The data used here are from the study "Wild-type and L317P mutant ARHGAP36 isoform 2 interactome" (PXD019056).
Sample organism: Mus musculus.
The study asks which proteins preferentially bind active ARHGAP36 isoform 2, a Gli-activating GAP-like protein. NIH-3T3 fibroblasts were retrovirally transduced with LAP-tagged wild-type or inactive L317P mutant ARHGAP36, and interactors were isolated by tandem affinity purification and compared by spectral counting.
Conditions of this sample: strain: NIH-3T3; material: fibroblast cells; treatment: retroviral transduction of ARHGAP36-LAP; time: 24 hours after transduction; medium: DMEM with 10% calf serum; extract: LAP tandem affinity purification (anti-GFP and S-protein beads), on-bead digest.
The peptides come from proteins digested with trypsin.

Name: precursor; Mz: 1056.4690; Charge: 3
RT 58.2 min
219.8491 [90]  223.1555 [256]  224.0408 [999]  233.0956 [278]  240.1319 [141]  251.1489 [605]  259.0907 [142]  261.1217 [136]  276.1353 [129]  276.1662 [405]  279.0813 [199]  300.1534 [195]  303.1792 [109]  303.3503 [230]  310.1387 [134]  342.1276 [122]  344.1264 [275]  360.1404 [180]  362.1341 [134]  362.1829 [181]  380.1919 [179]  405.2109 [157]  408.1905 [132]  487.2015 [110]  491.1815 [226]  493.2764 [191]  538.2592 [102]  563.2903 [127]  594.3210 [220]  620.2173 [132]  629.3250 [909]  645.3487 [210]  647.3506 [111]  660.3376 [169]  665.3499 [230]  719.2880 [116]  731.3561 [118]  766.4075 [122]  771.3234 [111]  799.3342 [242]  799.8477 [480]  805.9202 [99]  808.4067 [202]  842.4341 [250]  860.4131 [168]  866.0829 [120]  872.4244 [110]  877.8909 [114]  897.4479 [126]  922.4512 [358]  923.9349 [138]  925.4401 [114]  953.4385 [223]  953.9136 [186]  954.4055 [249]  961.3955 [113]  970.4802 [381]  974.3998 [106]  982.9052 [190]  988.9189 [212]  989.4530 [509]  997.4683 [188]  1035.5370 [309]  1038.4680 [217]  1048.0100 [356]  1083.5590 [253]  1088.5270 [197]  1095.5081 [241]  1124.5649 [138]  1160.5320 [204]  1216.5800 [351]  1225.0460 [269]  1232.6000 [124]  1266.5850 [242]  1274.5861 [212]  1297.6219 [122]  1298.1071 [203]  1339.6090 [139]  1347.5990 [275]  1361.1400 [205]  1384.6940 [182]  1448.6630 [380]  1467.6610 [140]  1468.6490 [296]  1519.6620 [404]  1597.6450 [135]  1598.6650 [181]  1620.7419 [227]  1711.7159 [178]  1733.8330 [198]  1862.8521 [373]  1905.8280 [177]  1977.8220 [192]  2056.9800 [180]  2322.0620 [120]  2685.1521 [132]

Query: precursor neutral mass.
3166.385 Da, i.e. (m/z − 1.00728) × 3.

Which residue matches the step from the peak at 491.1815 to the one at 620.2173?
Observed difference: 129.0358. Matching residue: glutamate (E). Residue mass: 129.0426.

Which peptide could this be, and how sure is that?
MTEEEVEMLVAGHEDSNGC[Propionamide]INYEELVR (0.99)

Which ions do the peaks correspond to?
922.4512 (y7), 1035.5370 (y8), 233.0956 (b2), 344.1264 (b3-18), 1225.0460 (y21^2), 1266.5850 (y10), 491.1815 (b4), 1038.4680 (y18^2), 988.9189 (y17^2), 1274.5861 (y22^2), 645.3487 (y5), 1160.5320 (y20^2), 808.4067 (y6), 1711.7159 (y14), 1905.8280 (y16), 1467.6610 (y12), 362.1341 (b3), 620.2173 (b5), 719.2880 (b6)

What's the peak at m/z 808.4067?
The ion observed at m/z 808.4067 is y6. It represents the last 6 residues (YEELVR), charge 1+.

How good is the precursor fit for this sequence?
Against the calculated m/z of 1056.4704, the error is -1.3 ppm.

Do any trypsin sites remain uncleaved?
No, none.

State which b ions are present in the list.
b2, b3, b4, b5 and b6.